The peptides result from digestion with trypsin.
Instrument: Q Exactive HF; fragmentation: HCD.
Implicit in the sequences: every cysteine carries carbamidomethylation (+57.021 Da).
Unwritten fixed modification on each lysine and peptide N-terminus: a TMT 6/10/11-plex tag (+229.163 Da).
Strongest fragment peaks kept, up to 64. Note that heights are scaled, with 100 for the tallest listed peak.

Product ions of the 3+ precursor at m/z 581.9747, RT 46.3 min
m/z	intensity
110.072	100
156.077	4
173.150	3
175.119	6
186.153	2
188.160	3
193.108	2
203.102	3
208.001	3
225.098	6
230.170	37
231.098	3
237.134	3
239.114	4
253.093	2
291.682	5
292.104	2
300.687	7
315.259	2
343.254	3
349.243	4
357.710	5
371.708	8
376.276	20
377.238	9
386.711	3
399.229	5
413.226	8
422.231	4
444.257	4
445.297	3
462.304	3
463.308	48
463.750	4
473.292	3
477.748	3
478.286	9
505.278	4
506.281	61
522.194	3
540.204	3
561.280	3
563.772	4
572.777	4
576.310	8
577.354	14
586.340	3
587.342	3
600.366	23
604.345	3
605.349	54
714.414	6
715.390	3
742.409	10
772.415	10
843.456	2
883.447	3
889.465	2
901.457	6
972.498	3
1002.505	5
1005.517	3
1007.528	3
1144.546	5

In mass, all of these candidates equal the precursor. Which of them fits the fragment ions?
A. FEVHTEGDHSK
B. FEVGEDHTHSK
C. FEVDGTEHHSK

Which one? A, FEVHTEGDHSK. b and y ion matches: 19 for A, 9 for B and 9 for C.

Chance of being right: 0.99
Fragment annotation: {"110.072": "imm(H)", "203.102": "int TE-CO", "225.098": "int HS", "230.170": "intact tag", "231.098": "int TE", "237.134": "int VH", "239.114": "int HT", "253.093": "int DH", "291.682": "y3-H2O 2+", "300.687": "y3 2+", "349.243": "a1", "371.708": "b4 2+", "376.276": "y1", "377.238": "b1", "386.711": "y5 2+", "413.226": "b5-H2O 2+", "422.231": "b5 2+", "445.297": "y2-H2O", "463.308": "y2", "477.748": "b6-H2O 2+", "478.286": "a2", "506.281": "b2", "561.280": "y8-H2O 2+", "563.772": "b8-H2O 2+", "572.777": "b8 2+", "577.354": "a3", "587.342": "b3-H2O", "600.366": "y3", "605.349": "b3", "714.414": "a4", "715.390": "y4", "742.409": "b4", "772.415": "y5", "843.456": "b5", "883.447": "y6-H2O", "901.457": "y6", "972.498": "b6", "1002.505": "y7", "1144.546": "b8"}